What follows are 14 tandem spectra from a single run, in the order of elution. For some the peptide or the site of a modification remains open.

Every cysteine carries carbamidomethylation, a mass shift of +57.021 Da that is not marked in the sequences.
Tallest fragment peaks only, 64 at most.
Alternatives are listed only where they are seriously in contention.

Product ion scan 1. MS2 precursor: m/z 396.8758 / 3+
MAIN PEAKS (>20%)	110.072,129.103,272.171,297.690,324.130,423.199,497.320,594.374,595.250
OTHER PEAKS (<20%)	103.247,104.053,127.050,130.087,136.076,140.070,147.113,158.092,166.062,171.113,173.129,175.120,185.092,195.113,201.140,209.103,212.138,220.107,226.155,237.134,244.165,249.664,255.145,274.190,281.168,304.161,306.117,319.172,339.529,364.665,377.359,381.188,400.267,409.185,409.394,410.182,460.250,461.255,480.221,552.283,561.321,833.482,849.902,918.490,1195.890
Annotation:
- H immonium, 110.072
- y1-NH3, 158.092
- y1, 175.120
- internal PP, 195.113
- internal HA, 209.103
- internal PK, 226.155
- internal VH, 237.134
- y2-NH3, 255.145
- y2, 272.171
- y5++, 297.690
- internal HAD, 324.130
- y9+++, 339.529
- a4, 381.188
- y3, 400.267
- b4, 409.185
- internal DVHA, 423.199
- b5, 480.221
- y4, 497.320
- y5, 594.374
- b6, 595.250
Candidate: GDVHADPPKPR
Confidence: confident, 99%
Competing matches: none close
Molecular formula: C51H81N17O16 | Precursor error: +0.7 ppm

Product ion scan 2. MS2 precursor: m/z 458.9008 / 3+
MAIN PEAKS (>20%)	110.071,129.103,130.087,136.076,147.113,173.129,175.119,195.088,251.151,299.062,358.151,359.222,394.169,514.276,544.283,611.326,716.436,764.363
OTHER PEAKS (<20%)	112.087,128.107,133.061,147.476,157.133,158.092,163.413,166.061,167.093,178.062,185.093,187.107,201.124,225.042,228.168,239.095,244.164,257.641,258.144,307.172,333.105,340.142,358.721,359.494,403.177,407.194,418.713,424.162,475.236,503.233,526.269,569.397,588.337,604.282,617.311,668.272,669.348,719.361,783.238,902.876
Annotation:
- R-NH3 immonium, 112.087
- Y immonium, 136.076
- y1-NH3, 158.092
- y1, 175.119
- y4++, 257.641
- y4, 514.276
- b5-H2O, 526.269
- b5, 544.283
- y5, 611.326
- b7, 764.363
Candidate: RQGTTYGPPNQR
Confidence: fairly confident, 90%
Competing matches: none close
Molecular formula: C57H91N21O19 | Precursor error: +0.4 ppm

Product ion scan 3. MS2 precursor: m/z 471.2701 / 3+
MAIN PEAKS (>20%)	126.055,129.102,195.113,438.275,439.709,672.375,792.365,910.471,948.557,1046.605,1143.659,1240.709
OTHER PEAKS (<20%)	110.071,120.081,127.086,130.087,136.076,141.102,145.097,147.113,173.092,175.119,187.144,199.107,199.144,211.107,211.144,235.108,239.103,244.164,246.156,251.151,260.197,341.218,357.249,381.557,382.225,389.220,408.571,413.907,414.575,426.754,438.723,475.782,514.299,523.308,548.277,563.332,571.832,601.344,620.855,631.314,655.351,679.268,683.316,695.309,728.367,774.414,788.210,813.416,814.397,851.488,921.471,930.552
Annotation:
- y1-H2O, 129.102
- y1-NH3, 130.087
- a2, 145.097
- y1, 147.113
- b2, 173.092
- y2, 244.164
- y3, 341.218
- y11+++, 381.557
- y12+++, 413.907
- y4, 438.275
- y10-H2O++, 514.299
- y10++, 523.308
- y11++, 571.832
- y8, 851.488
- y9-H2O, 930.552
- y9, 948.557
Candidate: ATPPPPPSTKPPPK
Confidence: confident, 99%
Competing matches: none close
Molecular formula: C66H106N16O18 | Precursor error: +1.0 ppm

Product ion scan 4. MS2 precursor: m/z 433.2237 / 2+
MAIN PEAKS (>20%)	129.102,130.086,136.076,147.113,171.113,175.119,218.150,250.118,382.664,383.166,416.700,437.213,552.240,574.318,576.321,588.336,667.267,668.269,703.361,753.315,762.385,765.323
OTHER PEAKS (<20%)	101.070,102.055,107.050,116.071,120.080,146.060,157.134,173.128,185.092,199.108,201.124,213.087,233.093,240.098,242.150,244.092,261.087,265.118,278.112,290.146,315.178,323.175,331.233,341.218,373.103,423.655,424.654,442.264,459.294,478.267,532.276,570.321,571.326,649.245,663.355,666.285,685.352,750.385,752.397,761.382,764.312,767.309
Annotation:
- Q immonium, 101.070
- E immonium, 102.055
- y1-H2O, 129.102
- y1-NH3, 130.086
- Y immonium, 136.076
- y1, 147.113
- y2-NH3, 201.124
- y2, 218.150
- a2, 250.118
- b2-NH3, 261.087
- b2, 278.112
- y3, 331.233
- y4-NH3, 442.264
- y4, 459.294
- y5-H2O, 570.321
- y5, 588.336
Candidate: NYEQLAK
Confidence: confident, 99%
Competing matches: none close
Molecular formula: C38H60N10O13 | Precursor error: -1.5 ppm

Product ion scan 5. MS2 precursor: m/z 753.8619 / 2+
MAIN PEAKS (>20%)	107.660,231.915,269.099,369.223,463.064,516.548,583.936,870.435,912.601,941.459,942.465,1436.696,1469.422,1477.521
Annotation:
- y3, 369.223
- y8, 870.435
- y9, 941.459
Candidate: VEAEHAAEEATPPR
Confidence: tentative, 60%
Competing matches: none close

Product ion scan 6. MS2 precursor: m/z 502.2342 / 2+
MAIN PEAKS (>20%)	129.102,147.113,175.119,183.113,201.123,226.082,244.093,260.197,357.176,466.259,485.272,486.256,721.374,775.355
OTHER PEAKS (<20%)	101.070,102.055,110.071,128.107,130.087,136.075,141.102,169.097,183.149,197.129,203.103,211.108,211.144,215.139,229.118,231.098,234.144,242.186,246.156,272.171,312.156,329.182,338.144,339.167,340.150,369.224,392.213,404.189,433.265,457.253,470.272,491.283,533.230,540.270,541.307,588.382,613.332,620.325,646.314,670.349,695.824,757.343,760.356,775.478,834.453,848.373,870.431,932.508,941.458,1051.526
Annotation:
- a1, 102.055
- y1, 175.119
- a2, 201.123
- b2-H2O, 211.108
- b2, 229.118
- b3-H2O, 340.150
- y3, 404.189
- y4, 533.230
- y5, 646.314
- y6-H2O, 757.343
- y6, 775.355
Candidate: EVELENDR
Confidence: fairly confident, 90%
Competing matches: none close
Molecular formula: C40H66N12O18 | Precursor error: -7.9 ppm
Probable second peptide in the scan: APITEVSASK, 2+, precursor 501.78. Ions: y1 147.113, b2 169.097, y2 234.144, y4 392.213, y5 491.283, y6 620.325, y7 721.374, y8 834.453

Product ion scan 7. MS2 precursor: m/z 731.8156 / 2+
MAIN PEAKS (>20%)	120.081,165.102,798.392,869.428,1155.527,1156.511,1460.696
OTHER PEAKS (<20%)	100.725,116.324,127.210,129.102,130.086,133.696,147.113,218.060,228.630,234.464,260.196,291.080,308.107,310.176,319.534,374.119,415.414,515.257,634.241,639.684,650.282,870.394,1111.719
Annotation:
- F immonium, 120.081
- y1-H2O, 129.102
- y1-NH3, 130.086
- y1, 147.113
- internal CG, 218.060
- b2, 308.107
- y2, 310.176
- y8, 798.392
- y9, 869.428
- y12, 1155.527
Candidate: FCGNDAGSGSTVYK
Confidence: fairly confident, 90%
Competing matches: none close
Molecular formula: C61H91N17O23S | Precursor error: -1.9 ppm

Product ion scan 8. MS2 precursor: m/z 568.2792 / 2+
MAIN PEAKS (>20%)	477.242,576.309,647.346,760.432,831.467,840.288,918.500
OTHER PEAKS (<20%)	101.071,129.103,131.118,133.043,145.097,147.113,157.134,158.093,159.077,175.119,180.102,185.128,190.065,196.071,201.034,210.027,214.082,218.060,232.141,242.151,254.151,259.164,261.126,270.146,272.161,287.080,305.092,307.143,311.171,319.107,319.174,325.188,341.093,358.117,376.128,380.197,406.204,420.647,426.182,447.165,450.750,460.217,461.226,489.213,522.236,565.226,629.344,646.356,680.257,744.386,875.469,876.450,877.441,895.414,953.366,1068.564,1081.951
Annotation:
- C(cam) immonium, 133.043
- y1-NH3, 158.093
- internal SA, 159.077
- y1, 175.119
- a2, 190.065
- b2, 218.060
- y2, 232.141
- internal AVA, 242.151
- internal SAL-H2O, 254.151
- internal SAL, 272.161
- b3-H2O, 287.080
- b3, 305.092
- internal CSA, 319.107
- y3, 319.174
- b4-H2O, 358.117
- b4, 376.128
- y4, 406.204
- y10-H2O++, 450.750
- y5-NH3, 460.217
- y5, 477.242
- b5, 489.213
- y6, 576.309
- y7, 647.346
- y8, 760.432
- y9, 831.467
- y10, 918.500
Candidate: GCSALAVASSGR
Confidence: confident, 99%
Competing matches: none close
Molecular formula: C44H78N16O17S | Precursor error: -1.2 ppm
Probable second peptide in the scan: ALICDEECK, 2+, precursor 569.24. Ions: y1 147.113, b2 185.128, y2 307.143, y4 565.226, y5 680.257, y6 840.288, y7 953.366

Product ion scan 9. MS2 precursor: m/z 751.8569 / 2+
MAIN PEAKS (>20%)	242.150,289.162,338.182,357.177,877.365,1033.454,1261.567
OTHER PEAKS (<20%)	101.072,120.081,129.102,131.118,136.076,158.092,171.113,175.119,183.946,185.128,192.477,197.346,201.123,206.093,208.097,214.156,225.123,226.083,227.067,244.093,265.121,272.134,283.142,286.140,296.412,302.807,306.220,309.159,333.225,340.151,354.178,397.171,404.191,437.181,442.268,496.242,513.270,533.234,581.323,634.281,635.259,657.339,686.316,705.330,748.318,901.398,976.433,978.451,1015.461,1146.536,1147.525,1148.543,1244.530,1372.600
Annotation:
- Q immonium, 101.072
- y1-NH3, 158.092
- internal IG, 171.113
- y1, 175.119
- a2, 214.156
- b2-NH3, 225.123
- b2, 242.150
- internal QD, 244.093
- y2-NH3, 272.134
- internal DIG, 286.140
- y2, 289.162
- b3-NH3, 340.151
- b3, 357.177
- y3, 404.191
- y4, 533.234
- y5, 634.281
- y12-H2O++, 686.316
- y6, 748.318
- y7, 877.365
- y8, 976.433
- y9, 1033.454
- y10, 1146.536
- y11-NH3, 1244.530
- y11, 1261.567
- y12-NH3, 1372.600
Candidate: LQDIGVENTEDNR
Confidence: confident, 99%
Competing matches: none close
Molecular formula: C60H99N19O26 | Precursor error: -1.1 ppm

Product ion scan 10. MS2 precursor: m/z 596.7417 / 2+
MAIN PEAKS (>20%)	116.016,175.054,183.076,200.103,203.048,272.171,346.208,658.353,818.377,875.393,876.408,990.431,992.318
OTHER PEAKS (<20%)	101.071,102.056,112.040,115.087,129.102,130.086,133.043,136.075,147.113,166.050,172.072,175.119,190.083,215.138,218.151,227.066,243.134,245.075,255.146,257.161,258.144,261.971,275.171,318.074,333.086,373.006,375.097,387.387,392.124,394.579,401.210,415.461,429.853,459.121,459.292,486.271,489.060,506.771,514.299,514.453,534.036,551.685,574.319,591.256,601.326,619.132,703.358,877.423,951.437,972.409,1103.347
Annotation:
- E immonium, 102.056
- C(cam) immonium, 133.043
- a1, 175.054
- y1, 175.119
- b1, 203.048
- internal LE-CO, 215.138
- internal LE, 243.134
- y2-NH3, 255.146
- internal GSL, 258.144
- y2, 272.171
- b2, 318.074
- internal DGC, 333.086
- b3, 375.097
- y3, 401.210
- y4, 514.299
- y5, 601.326
- y6, 658.353
- y7, 818.377
- y8, 875.393
- y9-H2O, 972.409
- y9, 990.431
Candidate: [Acetyl]-CDGCGSLEPR
Confidence: confident, 99%
Competing matches: none close
Molecular formula: C45H73N15O19S2 | Precursor error: +3.3 ppm

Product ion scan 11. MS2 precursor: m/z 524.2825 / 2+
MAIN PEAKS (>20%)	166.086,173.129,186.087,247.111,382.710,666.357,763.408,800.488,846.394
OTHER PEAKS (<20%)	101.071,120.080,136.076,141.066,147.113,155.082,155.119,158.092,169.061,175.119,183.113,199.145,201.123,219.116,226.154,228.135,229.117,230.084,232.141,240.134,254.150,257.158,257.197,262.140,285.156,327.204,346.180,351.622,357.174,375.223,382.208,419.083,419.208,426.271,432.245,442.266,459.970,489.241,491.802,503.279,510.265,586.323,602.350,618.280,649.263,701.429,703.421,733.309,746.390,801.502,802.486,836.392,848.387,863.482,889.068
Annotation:
- F immonium, 120.080
- internal PG, 155.082
- a2, 158.092
- b2-NH3, 169.061
- y1, 175.119
- b2, 186.087
- internal VPG, 254.150
- a3, 257.158
- b3, 285.156
- b4, 382.208
- y4, 510.265
- y6, 666.357
- y7-NH3, 746.390
- y7, 763.408
Candidate: ANVPGVSTFR
Confidence: confident, 99%
Competing matches: none close
Molecular formula: C46H74N14O14 | Precursor error: -0.4 ppm
Probable second peptide in the scan: VM[Oxidation]VVVQIDK, 2+, precursor 523.80. Ions: y1 147.113, b2 247.111, y2 262.140, b3 346.180, y3 375.223, y4 503.279, y5 602.350, y7 800.488

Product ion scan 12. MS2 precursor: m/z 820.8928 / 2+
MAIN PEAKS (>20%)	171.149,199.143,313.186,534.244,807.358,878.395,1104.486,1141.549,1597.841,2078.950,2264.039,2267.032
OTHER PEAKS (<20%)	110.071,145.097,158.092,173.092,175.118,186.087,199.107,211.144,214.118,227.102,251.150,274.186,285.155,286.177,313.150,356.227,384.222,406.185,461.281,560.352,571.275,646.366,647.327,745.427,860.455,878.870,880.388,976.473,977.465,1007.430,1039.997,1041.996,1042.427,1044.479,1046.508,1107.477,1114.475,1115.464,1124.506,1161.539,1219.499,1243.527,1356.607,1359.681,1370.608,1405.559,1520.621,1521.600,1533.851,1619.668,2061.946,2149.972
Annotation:
- a2, 145.097
- y1-NH3, 158.092
- b2, 173.092
- y1, 175.118
- b3, 286.177
- y10, 1042.427
Candidate: TALIEAEDFASGSSSR
Confidence: fairly confident, 90%
Competing matches: none close
Molecular formula: C68H109N19O28 | Precursor error: +1.3 ppm
Probable second peptide in the scan: VVNAPILHVNADDPEACIQCAR, 3+, precursor 821.40. Ions: b2 199.143, b3 313.186, b4 384.222, y3 406.185, y4 534.244, y5 647.327, y6 807.358, y7 878.395, y9 1104.486

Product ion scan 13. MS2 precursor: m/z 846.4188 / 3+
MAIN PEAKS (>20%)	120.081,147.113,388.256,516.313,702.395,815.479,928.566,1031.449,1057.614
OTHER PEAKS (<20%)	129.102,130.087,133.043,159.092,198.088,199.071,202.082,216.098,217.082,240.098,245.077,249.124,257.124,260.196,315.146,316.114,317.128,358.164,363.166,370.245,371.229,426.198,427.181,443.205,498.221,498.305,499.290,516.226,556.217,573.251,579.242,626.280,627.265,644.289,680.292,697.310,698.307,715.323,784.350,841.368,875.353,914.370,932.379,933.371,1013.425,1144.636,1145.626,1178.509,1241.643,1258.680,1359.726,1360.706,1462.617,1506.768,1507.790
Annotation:
- F immonium, 120.081
- y1-H2O, 129.102
- y1-NH3, 130.087
- C(cam) immonium, 133.043
- y1, 147.113
- W immonium, 159.092
- b2-H2O, 198.088
- b2-NH3, 199.071
- internal NS, 202.082
- b2, 216.098
- internal SE, 217.082
- internal DE, 245.077
- internal FT, 249.124
- internal QQ, 257.124
- y2, 260.196
- internal WQ, 315.146
- internal DEA, 316.114
- internal CGV, 317.128
- internal LDE, 358.164
- internal FTN, 363.166
- y3-H2O, 370.245
- y3-NH3, 371.229
- y3, 388.256
- b4-H2O, 426.198
- b4-NH3, 427.181
- internal WQQ, 443.205
- y4-H2O, 498.305
- y4-NH3, 499.290
- y4, 516.313
- b5, 573.251
- b6-H2O, 626.280
- b6-NH3, 627.265
- b6, 644.289
- b7-H2O, 697.310
- b7-NH3, 698.307
- y5, 702.395
- b7, 715.323
- y6, 815.479
- b8, 875.353
- b9-H2O, 914.370
- y7, 928.566
- b9, 932.379
- b10-H2O, 1013.425
- b10, 1031.449
- y8, 1057.614
- y9, 1144.636
- b11, 1178.509
- y10-NH3, 1241.643
- y10, 1258.680
- y11, 1359.726
- b14-H2O, 1462.617
Candidate: QSLDEAACGVFTNSEILWQQIK
Confidence: confident, 99%
Competing matches: none close
Molecular formula: C111H173N29O37S | Precursor error: +3.1 ppm

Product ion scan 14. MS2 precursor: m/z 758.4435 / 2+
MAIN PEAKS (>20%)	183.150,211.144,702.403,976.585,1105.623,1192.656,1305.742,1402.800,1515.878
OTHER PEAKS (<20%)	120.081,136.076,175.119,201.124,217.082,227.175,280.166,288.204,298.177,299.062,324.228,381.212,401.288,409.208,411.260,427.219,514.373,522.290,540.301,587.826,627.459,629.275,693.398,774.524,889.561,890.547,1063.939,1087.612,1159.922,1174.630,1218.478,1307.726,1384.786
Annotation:
- F immonium, 120.081
- y1, 175.119
- a2, 183.150
- internal LS, 201.124
- b2, 211.144
- internal SE, 217.082
- internal LL, 227.175
- internal PLS-H2O, 280.166
- y2, 288.204
- internal PLS, 298.177
- b3, 324.228
- y3, 401.288
- b4, 411.260
- internal PLSE, 427.219
- y4, 514.373
- b5-H2O, 522.290
- b5, 540.301
- y10-H2O++, 587.826
- y5, 627.459
- internal PLSESD, 629.275
- y12-NH3++, 693.398
- y6, 774.524
- y7, 889.561
- y8, 976.585
- y9-H2O, 1087.612
- y9, 1105.623
- y10-H2O, 1174.630
- y10, 1192.656
- y11, 1305.742
- y12-H2O, 1384.786
- y12, 1402.800
- prec, 1515.878
Candidate: IPLSESDFLLLLR
Confidence: confident, 99%
Competing matches: none close
Molecular formula: C71H118N16O20 | Precursor error: +1.1 ppm

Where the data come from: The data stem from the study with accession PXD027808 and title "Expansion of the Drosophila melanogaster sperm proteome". The sample analysed here came from Drosophila melanogaster. Conditions of this sample: strain: w1118; material: sperm from seminal vesicles; time: 7 days old; medium: cornmeal medium. Cleaved with trypsin. The instrument in this experiment was Q Exactive.